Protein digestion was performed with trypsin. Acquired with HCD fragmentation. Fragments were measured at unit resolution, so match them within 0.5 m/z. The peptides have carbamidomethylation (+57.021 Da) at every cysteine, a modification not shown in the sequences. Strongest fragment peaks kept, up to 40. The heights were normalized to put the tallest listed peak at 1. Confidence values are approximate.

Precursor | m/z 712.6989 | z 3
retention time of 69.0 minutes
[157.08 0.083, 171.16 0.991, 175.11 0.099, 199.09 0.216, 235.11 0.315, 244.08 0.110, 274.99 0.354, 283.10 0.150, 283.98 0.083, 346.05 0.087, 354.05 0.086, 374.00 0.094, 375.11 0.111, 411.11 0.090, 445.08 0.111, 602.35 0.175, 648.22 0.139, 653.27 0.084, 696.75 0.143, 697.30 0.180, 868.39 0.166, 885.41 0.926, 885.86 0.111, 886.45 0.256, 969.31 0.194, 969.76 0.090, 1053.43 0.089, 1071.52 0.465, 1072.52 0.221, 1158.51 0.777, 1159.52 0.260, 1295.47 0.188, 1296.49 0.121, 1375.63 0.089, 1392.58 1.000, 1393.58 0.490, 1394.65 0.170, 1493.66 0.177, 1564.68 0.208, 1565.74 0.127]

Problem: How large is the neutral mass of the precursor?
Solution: (m/z − 1.00728) × 3 = 2135.075 Da.

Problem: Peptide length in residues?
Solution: The peptide has 19 residues.

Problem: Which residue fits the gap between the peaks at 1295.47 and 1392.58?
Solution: Peak-to-peak difference 97.11; matches proline (P), residue mass 97.05.

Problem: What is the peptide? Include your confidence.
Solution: {"VVGGCVATPHSWPWQVSLR": "high, 99%"}

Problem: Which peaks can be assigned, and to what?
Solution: y1-H2O or b4++ 157.08; a2 171.16; y1 175.11; b2 199.09; y3 375.11; a5 445.08; y5 602.35; y10++ 648.22; y11++ 697.30; y7-NH3 868.39; y7 885.41; y17++ 969.31; y8-H2O 1053.43; y8 1071.52; y8 M+1 1072.52; y9 1158.51; y9 M+1 1159.52; y10 1295.47; y10 M+1 1296.49; y11-NH3 1375.63; y11 1392.58; y11 M+1 1393.58; y12 1493.66; y13 1564.68; y13 M+1 1565.74

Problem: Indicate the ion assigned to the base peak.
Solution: m/z 1392.58: y11, the last 11 residues (PHSWPWQVSLR), charge 1+.

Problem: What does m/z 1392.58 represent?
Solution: That's y11 at m/z 1392.58, in other words the last 11 residues (PHSWPWQVSLR), charge 1+.

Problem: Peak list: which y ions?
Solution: y1, y3, y5, y7, y8, y9, y10, y11, y12, y13 and y17.

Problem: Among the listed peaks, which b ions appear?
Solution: b2.